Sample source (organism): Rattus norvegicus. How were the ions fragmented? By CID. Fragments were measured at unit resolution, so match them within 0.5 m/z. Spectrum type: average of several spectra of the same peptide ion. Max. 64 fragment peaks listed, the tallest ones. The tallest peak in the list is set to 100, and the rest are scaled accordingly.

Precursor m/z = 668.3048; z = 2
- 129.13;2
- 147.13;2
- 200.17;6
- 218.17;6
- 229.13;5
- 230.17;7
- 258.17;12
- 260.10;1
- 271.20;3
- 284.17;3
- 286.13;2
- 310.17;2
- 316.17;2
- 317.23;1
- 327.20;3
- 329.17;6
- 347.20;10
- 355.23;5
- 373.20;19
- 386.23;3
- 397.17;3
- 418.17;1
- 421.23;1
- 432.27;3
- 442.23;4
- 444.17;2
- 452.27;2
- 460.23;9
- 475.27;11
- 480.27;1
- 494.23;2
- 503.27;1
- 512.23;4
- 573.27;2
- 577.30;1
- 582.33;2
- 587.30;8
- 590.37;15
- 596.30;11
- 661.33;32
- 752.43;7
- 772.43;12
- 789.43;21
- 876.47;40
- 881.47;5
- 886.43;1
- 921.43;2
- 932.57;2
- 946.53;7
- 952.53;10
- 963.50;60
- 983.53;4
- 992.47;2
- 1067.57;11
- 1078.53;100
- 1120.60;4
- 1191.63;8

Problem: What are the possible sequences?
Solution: SGIDSSQADQEAK (prob. 99%)

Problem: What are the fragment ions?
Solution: 129.13 (y1-H2O), 147.13 (y1), 200.17 (y2-H2O), 218.17 (y2), 230.17 (a3), 258.17 (b3), 329.17 (y3-H2O), 347.20 (y3), 355.23 (b4-H2O), 373.20 (b4), 386.23 (y7-H2O++), 432.27 (a5), 442.23 (b5-H2O), 460.23 (b5), 475.27 (y4), 573.27 (y5-NH3), 587.30 (y11-H2O++), 590.37 (y5), 596.30 (y11++), 661.33 (y6), 772.43 (y7-NH3), 789.43 (y7), 876.47 (y8), 946.53 (y9-NH3), 963.50 (y9), 1078.53 (y10), 1191.63 (y11)

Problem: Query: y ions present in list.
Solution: y1, y2, y3, y4, y5, y6, y7, y8, y9, y10 and y11.

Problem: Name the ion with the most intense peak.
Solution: That peak, m/z 1078.53, is y10: the last 10 residues (DSSQADQEAK), charge 1+.

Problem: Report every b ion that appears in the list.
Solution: b3, b4 and b5.